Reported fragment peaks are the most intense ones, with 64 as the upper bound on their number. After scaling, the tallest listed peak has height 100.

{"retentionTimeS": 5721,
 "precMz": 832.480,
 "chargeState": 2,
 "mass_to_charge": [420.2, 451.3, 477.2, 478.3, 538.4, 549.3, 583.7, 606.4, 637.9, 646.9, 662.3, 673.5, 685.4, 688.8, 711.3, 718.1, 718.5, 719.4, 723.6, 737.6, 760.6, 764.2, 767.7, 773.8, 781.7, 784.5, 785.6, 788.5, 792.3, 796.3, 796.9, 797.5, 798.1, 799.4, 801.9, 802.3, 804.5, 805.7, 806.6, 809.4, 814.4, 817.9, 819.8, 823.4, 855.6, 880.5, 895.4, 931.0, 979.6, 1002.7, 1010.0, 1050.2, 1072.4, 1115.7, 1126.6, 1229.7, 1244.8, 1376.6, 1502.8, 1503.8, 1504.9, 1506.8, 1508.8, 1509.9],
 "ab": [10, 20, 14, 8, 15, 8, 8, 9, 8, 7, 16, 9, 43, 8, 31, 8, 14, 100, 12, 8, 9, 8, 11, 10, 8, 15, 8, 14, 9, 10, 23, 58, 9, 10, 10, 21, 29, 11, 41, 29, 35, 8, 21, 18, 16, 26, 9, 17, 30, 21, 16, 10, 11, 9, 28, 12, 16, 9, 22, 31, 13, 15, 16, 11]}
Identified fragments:
- 451.3: y1 +K(+304.21)
- 538.4: y2 +S
- 685.4: y3 +F
- 784.5: y4 +V
- 855.6: y5 +A
- 1002.7: y6 +F
- 1115.7: y7 +L
- 1244.8: y8 +E
- 420.2: b1 +(+304.21)-D
- 549.3: b2 +E
- 662.3: b3 +L
- 809.4: b4 +F
- 880.5: b5 +A
- 979.6: b6 +V
- 1126.6: b7 +F
- 823.4: p-H2O 2+
- 785.6: y4 iso1
Match: (+304.21)-DELFAVFSK(+304.21) (99%)
Mods: a TMTpro tag on the N-terminus and a TMTpro tag on K9 | Elemental formula: C66[13C]14H124N12[15N]4O21 | Calculated mass: 1662.9478 Da | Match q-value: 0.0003 | From protein: Tail specific protease domain-containing protein (KY5_6575, A0A291QJG1) | Protein positions: 167-175 | Species: Streptomyces formicae | Neutral mass: 1662.945 Da | Order not shown by the fragments: none

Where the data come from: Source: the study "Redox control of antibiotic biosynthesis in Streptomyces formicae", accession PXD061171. The biological material was derived from Streptomyces formicae. The sample: material: whole-cell biomass; medium: SFM agar; time: 5 days growth. Cleavage enzyme: trypsin. How were the spectra acquired? On Orbitrap Eclipse, using CID. Fragment masses are of low resolution, good to about 0.5 m/z.